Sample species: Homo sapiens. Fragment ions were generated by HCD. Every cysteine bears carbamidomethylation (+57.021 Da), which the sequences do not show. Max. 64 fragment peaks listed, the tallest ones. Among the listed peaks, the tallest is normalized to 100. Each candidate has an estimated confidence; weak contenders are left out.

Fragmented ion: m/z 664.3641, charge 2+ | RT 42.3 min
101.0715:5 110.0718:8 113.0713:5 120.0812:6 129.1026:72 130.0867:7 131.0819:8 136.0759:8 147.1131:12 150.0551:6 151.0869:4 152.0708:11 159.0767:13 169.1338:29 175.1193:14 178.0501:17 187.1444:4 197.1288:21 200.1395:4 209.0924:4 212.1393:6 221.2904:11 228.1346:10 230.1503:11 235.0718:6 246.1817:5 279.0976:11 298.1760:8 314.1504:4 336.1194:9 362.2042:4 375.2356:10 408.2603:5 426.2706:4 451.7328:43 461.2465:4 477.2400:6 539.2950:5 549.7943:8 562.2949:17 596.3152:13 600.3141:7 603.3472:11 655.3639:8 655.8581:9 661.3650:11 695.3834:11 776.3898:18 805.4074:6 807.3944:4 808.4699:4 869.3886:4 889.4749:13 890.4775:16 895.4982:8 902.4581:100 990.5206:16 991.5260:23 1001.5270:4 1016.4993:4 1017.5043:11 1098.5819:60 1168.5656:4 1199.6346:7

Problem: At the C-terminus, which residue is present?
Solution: R = arginine.

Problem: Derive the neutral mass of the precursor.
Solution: The neutral mass is 1326.714 Da, from (m/z − 1.00728) × 2.

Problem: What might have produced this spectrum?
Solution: KTPVPSDIDISR (0.99)

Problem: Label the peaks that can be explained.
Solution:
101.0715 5 unassigned
110.0718 8 unassigned
113.0713 5 unassigned
120.0812 6 unassigned
129.1026 72 unassigned
130.0867 7 unassigned
131.0819 8 unassigned
136.0759 8 unassigned
147.1131 12 unassigned
150.0551 6 unassigned
151.0869 4 unassigned
152.0708 11 unassigned
159.0767 13 unassigned
169.1338 29 unassigned
175.1193 14 y_1
178.0501 17 unassigned
187.1444 4 unassigned
197.1288 21 unassigned
200.1395 4 unassigned
209.0924 4 unassigned
212.1393 6 b_2-H2O
221.2904 11 unassigned
228.1346 10 unassigned
230.1503 11 b_2
235.0718 6 unassigned
246.1817 5 unassigned
279.0976 11 unassigned
298.1760 8 int TPV
314.1504 4 unassigned
336.1194 9 unassigned
362.2042 4 unassigned
375.2356 10 y_3
408.2603 5 b_4-H2O
426.2706 4 b_4
451.7328 43 y_8 2+
461.2465 4 unassigned
477.2400 6 unassigned
539.2950 5 unassigned
549.7943 8 y_10 2+
562.2949 17 unassigned
596.3152 13 unassigned
600.3141 7 y_11 2+
603.3472 11 y_5
655.3639 8 prec-H2O 2+
655.8581 9 prec-NH3 2+
661.3650 11 unassigned
695.3834 11 unassigned
776.3898 18 unassigned
805.4074 6 y_7
807.3944 4 unassigned
808.4699 4 unassigned
869.3886 4 unassigned
889.4749 13 unassigned
890.4775 16 unassigned
895.4982 8 unassigned
902.4581 100 y_8
990.5206 16 unassigned
991.5260 23 unassigned
1001.5270 4 y_9
1016.4993 4 unassigned
1017.5043 11 unassigned
1098.5819 60 y_10
1168.5656 4 unassigned
1199.6346 7 y_11